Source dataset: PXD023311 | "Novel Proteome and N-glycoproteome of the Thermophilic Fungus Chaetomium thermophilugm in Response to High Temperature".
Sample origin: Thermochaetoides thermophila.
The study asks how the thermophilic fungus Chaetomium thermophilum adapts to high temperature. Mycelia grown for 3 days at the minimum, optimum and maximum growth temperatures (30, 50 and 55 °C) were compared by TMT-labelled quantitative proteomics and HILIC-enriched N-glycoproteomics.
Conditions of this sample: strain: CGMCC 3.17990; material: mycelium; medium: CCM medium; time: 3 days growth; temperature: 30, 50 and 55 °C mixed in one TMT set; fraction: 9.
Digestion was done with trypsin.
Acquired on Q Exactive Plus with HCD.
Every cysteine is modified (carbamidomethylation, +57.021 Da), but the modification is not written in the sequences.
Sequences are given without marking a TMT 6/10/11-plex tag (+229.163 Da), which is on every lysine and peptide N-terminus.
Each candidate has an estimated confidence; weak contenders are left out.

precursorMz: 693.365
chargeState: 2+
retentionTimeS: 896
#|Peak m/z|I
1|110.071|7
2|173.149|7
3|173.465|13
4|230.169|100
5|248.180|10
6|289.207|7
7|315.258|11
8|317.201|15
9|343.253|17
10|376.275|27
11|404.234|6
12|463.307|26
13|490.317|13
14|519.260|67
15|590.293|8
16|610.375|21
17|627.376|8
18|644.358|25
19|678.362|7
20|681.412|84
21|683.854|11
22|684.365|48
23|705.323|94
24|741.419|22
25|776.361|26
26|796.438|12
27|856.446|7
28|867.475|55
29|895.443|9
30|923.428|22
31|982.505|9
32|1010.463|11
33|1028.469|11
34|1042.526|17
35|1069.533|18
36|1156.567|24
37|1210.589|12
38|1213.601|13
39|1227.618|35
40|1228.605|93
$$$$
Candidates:
  SSDADAFSK	confident
Modified residues: only the fixed ones | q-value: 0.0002 | Protein: Elongation factor G, mitochondrial (MEF1, G0SBX5) | Residues the ladder does not order: none
Marked peaks: 230.17 [tag ion], 705.32 [b5], 681.41 [y4], 519.26 [b3], 867.48 [y6], 684.37 [p-H2O++], 376.28 [y1], 776.36 [b6], 463.31 [y2], 923.43 [b7], 610.38 [y3], 1069.53 [y8], 317.20 [b1], 796.44 [y5], 1010.46 [b8], 982.51 [y7], 590.29 [b4], 289.21 [a1], 404.23 [b2]